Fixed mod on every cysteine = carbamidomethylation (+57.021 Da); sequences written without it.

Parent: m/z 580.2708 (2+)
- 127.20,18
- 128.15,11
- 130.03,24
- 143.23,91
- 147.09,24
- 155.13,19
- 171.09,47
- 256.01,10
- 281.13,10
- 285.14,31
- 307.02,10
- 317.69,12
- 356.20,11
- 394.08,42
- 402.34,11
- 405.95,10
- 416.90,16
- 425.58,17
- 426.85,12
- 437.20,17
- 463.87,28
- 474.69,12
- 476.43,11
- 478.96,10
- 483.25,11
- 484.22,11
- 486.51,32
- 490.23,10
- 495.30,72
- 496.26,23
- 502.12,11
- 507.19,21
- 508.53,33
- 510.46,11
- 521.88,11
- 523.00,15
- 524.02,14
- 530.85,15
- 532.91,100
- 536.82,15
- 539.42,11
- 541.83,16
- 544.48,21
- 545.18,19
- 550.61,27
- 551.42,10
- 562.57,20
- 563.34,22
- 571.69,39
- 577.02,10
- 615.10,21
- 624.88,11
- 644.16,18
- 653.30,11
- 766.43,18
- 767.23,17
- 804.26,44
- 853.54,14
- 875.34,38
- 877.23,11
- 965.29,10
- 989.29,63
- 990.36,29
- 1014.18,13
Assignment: AVNACHISCK (confidence 99%)
Error: -0.3 ppm; Bonds covered: 8 of 9
Ions assigned:
| m/z | ion |
|---|---|
| 130.03 | y1-NH3 |
| 147.09 | y1 |
| 171.09 | b2 |
| 285.14 | b3 |
| 307.02 | y2 |
| 356.20 | b4 |
| 394.08 | y3 |
| 495.30 | y8++ |
| 507.19 | y4 |
| 571.69 | prec-H2O++ |
| 644.16 | y5 |
| 653.30 | b6 |
| 766.43 | b7 |
| 804.26 | y6 |
| 875.34 | y7 |
| 989.29 | y8 |
| 990.36 | y8 13C |

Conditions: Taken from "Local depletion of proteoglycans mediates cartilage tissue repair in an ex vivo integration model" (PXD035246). Source species: Sus scrofa domesticus. Sample conditions: material: articular cartilage explant; medium: SILAC DMEM with 10% dialyzed FBS, heavy arginine and lysine. For digestion, trypsin was used. Fragmentation was carried out by HCD, with Orbitrap Fusion Lumos as the instrument. Fragment m/z values are accurate only to about 0.5.